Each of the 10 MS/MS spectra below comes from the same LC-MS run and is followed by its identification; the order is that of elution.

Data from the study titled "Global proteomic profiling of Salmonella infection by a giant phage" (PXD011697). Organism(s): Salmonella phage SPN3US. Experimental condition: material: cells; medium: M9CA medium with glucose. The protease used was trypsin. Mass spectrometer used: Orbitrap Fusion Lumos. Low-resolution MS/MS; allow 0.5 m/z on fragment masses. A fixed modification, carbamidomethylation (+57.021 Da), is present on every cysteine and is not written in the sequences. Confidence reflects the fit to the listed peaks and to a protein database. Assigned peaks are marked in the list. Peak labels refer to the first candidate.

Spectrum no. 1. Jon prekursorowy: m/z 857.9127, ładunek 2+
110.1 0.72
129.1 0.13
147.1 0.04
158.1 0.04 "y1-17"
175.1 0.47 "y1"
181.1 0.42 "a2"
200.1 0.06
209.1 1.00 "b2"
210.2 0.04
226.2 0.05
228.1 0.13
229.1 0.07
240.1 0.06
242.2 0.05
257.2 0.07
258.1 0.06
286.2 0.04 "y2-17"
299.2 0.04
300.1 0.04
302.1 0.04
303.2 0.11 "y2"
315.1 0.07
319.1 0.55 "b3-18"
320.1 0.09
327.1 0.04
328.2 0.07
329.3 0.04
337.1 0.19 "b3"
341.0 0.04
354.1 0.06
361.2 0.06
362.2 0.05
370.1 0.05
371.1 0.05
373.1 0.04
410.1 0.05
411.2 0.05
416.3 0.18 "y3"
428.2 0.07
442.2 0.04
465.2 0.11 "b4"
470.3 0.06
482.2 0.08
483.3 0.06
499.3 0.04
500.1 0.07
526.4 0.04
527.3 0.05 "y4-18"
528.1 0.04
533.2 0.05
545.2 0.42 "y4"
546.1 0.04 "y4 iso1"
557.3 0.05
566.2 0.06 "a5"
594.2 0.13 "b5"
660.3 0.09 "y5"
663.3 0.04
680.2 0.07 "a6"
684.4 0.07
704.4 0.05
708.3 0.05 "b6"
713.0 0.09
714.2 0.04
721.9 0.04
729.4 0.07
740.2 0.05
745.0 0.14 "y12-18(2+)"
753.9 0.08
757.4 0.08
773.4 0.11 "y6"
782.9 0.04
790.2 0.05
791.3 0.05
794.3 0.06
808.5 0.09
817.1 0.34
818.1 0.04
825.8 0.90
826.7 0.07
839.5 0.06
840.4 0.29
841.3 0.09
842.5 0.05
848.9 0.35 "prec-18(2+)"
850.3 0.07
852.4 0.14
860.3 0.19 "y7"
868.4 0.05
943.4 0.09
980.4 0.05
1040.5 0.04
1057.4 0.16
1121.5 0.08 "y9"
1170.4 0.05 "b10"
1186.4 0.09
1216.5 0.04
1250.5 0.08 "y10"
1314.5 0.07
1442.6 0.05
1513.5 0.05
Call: HAQQENM[+15.9949]SLDELKR - very strong, 99%
Modified residues: oxidation on M7
Monoisotopic mass: 1713.8104 Da
Precursor error: +0.2 ppm
Residues whose order the peaks leave open: H1-A2

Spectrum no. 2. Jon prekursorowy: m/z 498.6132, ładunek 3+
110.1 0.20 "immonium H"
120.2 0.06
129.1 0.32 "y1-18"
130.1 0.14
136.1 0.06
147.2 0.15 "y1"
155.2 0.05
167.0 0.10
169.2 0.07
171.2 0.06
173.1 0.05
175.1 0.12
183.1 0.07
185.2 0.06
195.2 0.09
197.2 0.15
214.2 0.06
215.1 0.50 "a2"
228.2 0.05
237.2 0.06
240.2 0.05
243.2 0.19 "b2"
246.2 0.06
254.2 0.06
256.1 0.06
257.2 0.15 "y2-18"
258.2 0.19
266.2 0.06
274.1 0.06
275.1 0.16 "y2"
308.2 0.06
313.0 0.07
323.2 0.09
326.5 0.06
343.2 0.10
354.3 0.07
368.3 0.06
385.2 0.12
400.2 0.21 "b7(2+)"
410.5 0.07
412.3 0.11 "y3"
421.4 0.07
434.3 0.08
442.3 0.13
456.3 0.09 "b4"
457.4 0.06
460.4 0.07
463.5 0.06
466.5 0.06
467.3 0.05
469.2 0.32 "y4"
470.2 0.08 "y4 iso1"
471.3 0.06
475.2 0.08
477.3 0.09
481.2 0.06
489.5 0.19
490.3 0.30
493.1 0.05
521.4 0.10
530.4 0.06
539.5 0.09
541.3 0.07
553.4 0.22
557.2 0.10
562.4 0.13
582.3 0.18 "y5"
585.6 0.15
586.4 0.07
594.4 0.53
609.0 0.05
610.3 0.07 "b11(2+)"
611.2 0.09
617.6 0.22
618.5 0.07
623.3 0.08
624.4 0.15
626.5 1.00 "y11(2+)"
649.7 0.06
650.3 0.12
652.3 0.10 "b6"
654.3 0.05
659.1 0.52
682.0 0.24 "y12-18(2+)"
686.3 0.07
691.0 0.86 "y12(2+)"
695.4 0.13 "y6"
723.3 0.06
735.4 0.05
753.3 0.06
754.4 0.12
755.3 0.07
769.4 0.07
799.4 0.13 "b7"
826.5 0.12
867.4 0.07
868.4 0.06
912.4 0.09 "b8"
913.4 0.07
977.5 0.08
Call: LEGRPVM[+15.9949]IIGHQK - very strong, 99%
Modified residues: oxidation on M7
Monoisotopic mass: 1492.8184 Da
Precursor error: -0.4 ppm
Residues whose order the peaks leave open: G3-R4, P5-V6

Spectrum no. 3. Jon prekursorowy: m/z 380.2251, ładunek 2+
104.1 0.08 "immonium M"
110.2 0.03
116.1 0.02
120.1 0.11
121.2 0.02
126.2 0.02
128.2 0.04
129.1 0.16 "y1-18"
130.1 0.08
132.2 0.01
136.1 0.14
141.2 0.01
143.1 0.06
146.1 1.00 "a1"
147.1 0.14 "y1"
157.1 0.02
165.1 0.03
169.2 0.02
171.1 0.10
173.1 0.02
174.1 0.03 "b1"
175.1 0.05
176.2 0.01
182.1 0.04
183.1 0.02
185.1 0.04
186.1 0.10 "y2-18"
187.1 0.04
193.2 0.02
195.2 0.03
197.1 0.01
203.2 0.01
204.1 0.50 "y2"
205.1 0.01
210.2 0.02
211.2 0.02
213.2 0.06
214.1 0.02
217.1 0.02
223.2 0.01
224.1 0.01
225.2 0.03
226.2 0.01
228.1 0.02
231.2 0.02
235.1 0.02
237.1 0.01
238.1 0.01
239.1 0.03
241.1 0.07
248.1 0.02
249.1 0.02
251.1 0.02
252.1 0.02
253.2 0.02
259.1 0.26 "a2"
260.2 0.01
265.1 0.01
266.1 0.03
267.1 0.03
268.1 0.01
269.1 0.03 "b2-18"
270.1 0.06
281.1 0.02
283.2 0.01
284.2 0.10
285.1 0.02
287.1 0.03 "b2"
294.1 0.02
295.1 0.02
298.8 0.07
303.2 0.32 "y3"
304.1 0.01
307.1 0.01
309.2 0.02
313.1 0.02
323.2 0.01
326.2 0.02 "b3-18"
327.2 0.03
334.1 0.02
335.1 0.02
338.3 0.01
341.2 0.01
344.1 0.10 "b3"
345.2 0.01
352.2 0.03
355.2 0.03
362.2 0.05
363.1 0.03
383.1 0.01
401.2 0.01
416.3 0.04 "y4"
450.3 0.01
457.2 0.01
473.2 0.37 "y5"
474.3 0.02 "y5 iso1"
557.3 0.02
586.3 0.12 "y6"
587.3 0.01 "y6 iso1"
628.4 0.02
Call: [+42.0106]-MIGLVGK - very strong, 99%
Modified residues: acetylation on the N-terminus
Monoisotopic mass: 758.4360 Da
Precursor error: -0.5 ppm
Residues whose order the peaks leave open: none

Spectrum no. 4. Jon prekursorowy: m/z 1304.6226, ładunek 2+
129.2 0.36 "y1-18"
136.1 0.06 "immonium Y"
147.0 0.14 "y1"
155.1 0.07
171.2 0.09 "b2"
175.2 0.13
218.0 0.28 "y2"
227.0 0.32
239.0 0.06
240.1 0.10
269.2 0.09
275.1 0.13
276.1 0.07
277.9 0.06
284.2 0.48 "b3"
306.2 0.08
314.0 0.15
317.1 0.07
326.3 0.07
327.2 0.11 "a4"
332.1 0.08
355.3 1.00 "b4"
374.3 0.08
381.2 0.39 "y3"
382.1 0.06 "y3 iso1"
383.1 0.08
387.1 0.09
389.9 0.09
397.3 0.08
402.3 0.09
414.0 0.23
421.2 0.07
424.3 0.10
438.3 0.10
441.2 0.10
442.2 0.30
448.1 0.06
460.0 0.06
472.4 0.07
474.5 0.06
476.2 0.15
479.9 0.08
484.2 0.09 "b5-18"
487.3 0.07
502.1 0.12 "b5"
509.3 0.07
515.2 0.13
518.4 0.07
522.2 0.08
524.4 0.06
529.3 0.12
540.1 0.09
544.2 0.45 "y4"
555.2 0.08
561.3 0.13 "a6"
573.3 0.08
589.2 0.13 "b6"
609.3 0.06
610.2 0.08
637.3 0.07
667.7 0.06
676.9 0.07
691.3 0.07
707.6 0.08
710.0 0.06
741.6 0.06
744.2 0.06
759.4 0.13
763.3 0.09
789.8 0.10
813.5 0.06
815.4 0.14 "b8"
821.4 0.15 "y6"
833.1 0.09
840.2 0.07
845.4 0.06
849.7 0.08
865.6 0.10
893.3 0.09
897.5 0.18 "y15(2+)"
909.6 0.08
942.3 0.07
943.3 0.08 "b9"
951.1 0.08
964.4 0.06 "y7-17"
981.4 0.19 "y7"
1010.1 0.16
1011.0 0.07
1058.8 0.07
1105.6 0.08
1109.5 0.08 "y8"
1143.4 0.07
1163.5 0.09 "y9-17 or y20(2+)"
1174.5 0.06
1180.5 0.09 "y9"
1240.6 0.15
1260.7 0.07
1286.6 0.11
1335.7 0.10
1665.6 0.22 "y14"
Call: GLLAFSPEKPGTTEAQCNYYYAK - very strong, 99%
Modified residues: only the fixed ones
Monoisotopic mass: 2607.2315 Da
Precursor error: -0.3 ppm
Residues whose order the peaks leave open: G1-L2, P7-E8, P10-E14, N18-Y19

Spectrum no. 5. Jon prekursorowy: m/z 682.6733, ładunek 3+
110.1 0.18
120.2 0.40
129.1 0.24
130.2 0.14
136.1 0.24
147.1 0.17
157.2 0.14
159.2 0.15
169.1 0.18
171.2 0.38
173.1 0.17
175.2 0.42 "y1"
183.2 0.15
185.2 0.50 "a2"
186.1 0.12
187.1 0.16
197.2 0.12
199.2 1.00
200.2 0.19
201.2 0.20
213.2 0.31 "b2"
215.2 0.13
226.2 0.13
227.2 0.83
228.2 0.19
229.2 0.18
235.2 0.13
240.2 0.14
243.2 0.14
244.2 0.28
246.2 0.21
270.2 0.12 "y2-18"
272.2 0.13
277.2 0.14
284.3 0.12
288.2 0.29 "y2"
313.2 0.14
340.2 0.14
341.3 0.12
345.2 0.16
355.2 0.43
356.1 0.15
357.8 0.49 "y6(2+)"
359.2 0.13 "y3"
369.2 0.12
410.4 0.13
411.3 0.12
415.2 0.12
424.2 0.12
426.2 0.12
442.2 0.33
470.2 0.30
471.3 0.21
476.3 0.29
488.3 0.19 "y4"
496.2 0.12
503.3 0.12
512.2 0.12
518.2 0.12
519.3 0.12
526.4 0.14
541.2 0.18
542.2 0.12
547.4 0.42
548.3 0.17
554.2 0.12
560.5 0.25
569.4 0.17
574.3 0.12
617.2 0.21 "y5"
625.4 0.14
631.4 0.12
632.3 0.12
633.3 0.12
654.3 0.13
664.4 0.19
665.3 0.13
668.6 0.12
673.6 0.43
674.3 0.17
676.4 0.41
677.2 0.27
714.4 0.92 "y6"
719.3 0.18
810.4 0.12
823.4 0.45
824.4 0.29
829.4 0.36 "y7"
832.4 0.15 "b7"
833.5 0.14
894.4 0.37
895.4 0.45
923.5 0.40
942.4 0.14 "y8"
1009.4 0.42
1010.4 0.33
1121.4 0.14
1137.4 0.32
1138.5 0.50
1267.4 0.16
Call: LVIEM[+15.9949]ETNGTIDPEEAIR - very strong, 99%
Modified residues: oxidation on M5
Monoisotopic mass: 2044.9987 Da
Precursor error: -0.3 ppm
Residues whose order the peaks leave open: L1-V2, I3-T7, N8-T10

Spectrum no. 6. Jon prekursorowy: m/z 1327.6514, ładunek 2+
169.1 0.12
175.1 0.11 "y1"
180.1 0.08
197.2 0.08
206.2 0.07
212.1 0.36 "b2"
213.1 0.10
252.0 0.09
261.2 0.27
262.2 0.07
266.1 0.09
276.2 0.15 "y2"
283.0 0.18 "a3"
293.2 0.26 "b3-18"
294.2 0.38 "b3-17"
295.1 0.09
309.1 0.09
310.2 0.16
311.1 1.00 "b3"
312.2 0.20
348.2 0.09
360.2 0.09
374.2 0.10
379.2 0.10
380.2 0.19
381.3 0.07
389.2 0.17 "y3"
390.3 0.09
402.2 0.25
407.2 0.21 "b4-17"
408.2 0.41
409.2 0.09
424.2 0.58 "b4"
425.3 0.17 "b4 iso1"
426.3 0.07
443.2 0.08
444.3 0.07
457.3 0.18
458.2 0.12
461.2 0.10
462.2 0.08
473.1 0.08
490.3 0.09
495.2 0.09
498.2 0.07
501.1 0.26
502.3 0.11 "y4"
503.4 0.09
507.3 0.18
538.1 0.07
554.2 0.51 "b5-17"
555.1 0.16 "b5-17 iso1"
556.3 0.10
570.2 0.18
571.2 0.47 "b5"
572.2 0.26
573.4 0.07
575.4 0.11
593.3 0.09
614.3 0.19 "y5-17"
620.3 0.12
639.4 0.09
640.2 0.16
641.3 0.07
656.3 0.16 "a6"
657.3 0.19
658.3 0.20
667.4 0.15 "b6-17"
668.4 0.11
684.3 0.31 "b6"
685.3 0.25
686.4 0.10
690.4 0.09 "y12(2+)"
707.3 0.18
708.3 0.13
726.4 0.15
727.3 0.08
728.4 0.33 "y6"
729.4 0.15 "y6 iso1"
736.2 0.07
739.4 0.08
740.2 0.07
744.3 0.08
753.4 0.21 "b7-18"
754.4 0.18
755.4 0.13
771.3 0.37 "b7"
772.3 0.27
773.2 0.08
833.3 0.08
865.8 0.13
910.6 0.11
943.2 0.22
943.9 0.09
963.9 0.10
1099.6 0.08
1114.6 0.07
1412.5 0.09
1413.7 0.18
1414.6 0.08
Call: NPVLM[+15.9949]LSPGPGVPSEAGCM[+15.9949]PELLTR - very strong, 99%
Modified residues: oxidation on M5 and oxidation on M19
Monoisotopic mass: 2653.2914 Da
Precursor error: -1.2 ppm
Residues whose order the peaks leave open: N1-P2, P8-P13, S14-M19, P20-E21

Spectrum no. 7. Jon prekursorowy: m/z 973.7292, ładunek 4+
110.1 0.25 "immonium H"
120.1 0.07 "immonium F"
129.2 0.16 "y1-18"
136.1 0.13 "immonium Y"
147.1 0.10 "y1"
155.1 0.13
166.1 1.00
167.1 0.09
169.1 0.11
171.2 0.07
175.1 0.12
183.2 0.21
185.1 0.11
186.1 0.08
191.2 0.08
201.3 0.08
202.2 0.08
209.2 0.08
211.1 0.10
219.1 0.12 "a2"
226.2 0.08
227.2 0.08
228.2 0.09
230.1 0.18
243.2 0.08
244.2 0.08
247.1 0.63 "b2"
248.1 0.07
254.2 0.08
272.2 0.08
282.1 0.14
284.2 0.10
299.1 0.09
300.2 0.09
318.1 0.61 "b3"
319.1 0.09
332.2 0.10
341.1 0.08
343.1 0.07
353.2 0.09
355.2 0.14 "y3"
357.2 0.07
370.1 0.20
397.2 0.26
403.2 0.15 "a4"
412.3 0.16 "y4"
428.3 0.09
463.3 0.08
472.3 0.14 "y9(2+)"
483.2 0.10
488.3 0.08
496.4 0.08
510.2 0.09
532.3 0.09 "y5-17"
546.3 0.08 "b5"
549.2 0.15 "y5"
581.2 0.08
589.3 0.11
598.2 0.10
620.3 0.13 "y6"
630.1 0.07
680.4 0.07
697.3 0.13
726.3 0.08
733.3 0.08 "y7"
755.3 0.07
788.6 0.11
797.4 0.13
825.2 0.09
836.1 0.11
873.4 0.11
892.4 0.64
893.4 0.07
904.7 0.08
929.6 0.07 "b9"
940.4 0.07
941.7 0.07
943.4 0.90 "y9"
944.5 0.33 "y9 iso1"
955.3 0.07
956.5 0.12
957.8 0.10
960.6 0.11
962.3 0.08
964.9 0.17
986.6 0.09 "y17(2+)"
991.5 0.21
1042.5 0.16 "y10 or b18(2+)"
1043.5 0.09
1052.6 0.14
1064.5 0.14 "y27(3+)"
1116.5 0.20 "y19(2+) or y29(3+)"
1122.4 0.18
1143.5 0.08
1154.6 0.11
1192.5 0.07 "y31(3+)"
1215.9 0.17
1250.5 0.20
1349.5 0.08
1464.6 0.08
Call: VM[+15.9949]ALDGVVQTTERDEFIYHEMMTHVPLLAHGHAK - very strong, 99%
Modified residues: oxidation on M2
Monoisotopic mass: 3890.8906 Da
Precursor error: -0.8 ppm
Residues whose order the peaks leave open: V1-M2, L4-D5, G6-V7, V8-Q9, T10-I17, Y18-V25, P26-L27, H32-A33

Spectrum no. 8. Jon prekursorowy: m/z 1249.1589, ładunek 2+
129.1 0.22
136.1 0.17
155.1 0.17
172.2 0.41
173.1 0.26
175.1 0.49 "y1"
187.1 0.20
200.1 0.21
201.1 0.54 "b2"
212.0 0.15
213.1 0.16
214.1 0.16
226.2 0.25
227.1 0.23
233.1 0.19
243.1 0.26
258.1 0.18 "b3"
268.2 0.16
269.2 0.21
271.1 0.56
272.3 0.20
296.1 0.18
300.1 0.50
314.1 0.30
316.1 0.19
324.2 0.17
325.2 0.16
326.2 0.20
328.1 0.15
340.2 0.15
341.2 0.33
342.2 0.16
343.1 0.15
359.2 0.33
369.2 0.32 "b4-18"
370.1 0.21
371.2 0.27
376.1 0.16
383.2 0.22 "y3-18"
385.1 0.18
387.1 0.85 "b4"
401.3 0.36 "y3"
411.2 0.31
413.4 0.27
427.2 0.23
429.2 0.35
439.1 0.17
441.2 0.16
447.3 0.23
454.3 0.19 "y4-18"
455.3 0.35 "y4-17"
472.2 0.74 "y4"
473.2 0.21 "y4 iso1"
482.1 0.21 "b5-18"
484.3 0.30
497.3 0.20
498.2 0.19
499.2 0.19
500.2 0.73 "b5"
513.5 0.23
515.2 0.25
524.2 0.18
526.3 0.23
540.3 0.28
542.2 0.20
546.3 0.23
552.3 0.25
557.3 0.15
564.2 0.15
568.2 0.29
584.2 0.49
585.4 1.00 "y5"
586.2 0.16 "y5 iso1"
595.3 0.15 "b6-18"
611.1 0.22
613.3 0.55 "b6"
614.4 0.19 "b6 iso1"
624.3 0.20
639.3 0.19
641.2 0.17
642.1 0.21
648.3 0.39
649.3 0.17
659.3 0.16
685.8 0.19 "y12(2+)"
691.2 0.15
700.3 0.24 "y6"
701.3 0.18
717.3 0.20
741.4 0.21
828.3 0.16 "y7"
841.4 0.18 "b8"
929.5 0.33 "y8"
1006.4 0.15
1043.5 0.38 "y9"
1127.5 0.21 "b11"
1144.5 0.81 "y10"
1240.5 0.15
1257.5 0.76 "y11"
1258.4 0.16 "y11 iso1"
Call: AEGEILLDGDNILTNTQDIALLR - very strong, 99%
Modified residues: none
Monoisotopic mass: 2496.3071 Da
Precursor error: -1.6 ppm
Residues whose order the peaks leave open: A1-E2, L7-D8, G9-N11

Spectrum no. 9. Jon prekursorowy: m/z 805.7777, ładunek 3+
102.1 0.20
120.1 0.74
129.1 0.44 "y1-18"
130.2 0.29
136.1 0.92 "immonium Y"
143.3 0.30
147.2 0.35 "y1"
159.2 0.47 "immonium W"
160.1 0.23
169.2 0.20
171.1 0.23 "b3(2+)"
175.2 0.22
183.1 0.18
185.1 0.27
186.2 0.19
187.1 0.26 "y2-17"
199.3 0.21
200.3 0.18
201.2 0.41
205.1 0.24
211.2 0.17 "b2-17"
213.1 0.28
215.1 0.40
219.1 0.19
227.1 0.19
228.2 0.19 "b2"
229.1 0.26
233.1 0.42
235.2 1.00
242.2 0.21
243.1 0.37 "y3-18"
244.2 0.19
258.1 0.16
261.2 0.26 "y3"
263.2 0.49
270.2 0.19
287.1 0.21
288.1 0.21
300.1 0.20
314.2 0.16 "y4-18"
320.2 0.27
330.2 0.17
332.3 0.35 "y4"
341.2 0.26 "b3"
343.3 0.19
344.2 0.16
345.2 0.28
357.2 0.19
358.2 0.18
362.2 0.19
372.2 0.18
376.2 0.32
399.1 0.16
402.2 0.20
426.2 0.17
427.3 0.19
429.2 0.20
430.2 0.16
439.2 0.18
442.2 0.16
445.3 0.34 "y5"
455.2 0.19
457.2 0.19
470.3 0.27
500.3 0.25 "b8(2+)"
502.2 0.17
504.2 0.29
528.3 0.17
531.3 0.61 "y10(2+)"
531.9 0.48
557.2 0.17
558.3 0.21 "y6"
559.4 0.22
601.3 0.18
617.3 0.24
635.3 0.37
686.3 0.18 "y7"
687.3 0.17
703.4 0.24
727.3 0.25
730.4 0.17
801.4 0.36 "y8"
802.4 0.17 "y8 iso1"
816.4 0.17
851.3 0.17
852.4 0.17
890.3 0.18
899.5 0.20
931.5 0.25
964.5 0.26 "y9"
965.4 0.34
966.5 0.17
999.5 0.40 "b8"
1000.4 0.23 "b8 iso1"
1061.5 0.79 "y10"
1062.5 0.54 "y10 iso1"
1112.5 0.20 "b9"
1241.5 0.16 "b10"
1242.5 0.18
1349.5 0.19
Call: KVLWTLEELELPYDQILAGGK - very strong, 99%
Modified residues: none
Monoisotopic mass: 2414.3097 Da
Precursor error: +0.6 ppm
Residues whose order the peaks leave open: K1-V2, W4-E8

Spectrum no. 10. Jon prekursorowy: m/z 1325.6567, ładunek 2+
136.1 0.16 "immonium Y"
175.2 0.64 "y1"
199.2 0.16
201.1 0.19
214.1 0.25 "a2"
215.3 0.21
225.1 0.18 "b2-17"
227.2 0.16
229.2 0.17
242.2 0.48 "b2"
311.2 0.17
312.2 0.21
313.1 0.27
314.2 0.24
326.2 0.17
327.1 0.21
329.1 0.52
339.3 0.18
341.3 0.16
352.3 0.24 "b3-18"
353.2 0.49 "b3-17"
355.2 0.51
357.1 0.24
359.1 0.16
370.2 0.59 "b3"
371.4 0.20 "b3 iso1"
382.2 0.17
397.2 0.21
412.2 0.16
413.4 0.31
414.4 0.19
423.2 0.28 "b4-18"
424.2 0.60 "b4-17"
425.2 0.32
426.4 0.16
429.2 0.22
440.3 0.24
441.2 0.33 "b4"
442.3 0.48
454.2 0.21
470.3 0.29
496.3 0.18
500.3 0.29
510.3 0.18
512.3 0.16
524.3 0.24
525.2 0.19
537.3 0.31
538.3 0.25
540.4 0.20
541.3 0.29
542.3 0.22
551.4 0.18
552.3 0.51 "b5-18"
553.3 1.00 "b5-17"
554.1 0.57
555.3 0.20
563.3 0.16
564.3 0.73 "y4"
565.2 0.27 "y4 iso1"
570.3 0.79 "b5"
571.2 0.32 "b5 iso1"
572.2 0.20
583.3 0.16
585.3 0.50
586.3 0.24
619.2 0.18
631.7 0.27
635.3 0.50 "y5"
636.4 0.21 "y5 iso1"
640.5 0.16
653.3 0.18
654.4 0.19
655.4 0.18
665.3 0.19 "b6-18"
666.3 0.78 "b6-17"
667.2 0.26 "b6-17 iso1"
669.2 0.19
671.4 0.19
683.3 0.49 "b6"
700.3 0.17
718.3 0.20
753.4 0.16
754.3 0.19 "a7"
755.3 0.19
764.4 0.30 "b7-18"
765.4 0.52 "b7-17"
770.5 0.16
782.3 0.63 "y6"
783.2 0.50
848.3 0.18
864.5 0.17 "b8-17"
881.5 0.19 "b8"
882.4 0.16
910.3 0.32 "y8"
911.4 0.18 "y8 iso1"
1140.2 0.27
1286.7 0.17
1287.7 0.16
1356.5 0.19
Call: QLQAEIVVSLVDSQTEGAM[+15.9949]APYER - very strong, 99%
Modified residues: oxidation on M19
Monoisotopic mass: 2649.2956 Da
Precursor error: +1.2 ppm
Species: Salmonella phage
Residues whose order the peaks leave open: Q1-L2, S9-E16, G17-A18, P21-E23